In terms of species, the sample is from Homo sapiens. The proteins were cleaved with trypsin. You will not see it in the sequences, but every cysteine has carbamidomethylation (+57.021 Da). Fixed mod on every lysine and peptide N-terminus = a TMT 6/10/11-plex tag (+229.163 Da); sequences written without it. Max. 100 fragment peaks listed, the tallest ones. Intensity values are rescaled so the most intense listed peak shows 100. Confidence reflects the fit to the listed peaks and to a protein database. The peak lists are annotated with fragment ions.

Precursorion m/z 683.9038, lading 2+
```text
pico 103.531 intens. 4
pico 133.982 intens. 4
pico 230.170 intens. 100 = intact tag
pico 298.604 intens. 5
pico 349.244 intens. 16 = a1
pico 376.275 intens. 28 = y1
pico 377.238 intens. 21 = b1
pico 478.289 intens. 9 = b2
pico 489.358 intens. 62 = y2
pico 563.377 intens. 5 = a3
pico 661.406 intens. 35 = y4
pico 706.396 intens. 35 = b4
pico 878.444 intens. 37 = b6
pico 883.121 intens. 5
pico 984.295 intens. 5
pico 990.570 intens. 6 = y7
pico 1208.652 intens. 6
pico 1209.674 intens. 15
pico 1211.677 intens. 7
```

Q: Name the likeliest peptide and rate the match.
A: {"FTLDGDIK": 0.99}

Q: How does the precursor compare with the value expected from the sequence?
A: The m/z should be 683.9028 in theory, so the error is +1.5 ppm.